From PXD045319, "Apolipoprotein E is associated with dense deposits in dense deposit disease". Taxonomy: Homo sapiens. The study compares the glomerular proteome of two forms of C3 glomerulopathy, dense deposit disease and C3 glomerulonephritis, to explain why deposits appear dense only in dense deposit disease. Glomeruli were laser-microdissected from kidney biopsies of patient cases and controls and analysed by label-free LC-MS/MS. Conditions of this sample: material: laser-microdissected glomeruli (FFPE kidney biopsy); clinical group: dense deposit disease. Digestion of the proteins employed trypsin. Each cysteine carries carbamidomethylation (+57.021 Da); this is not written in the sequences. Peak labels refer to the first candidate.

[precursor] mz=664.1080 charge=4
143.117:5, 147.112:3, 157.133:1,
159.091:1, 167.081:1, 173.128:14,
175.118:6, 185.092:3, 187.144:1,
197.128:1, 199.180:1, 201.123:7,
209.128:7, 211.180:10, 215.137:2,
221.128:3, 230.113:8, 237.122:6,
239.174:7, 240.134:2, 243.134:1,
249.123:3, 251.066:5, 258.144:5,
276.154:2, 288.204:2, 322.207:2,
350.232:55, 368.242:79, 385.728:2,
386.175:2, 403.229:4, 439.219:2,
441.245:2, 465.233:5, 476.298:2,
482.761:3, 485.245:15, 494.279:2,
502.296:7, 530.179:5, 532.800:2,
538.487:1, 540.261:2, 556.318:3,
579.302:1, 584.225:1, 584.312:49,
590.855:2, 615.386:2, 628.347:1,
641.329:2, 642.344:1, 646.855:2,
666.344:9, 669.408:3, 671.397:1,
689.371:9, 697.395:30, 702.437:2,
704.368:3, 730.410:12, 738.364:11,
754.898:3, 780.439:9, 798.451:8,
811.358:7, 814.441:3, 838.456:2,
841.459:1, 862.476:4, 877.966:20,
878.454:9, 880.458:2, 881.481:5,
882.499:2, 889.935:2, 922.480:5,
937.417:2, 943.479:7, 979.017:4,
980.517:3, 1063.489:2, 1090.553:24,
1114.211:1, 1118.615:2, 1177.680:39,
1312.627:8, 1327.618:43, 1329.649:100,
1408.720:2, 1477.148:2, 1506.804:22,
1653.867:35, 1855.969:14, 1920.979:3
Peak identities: 147.11 is y1 +K, 276.15 is y2 +E, 439.22 is y3 +Y, 540.26 is y4 +T, 738.36 is y6 +PT, 922.48 is y8 +AL, 532.80 is y9++ +K(+14.02), 1177.68 is y10 +I, 646.86 is y11++ +D, 704.37 is y12++ +D, 1506.80 is y13 +V, 1653.87 is y14 +F, 877.97 is y15++ +T, 1855.97 is y16 +T, 979.02 is y17++ +T, 386.18 is b3 +NRD, 485.25 is b4 +V, 584.31 is b5 +V, 697.40 is b6 +L, 798.45 is b7 +T, 258.14 is y2-H2O, 780.44 is b7-H2O, 881.48 is b8-H2O, 441.25 is b8-H2O++, 556.32 is a5
Peptide candidates: {"NRDVVLTTTFVDDIK(+14.02)ALPTTYEK": "probable, 85%"}
Error: +0.7 ppm
Share of listed intensity explained: 35%
Backbone bonds with an ion: 18 of 22
Protein: Complement component C9 (C9, P02748)
Position in protein: 310-332
Precursor neutral mass: 2652.403 Da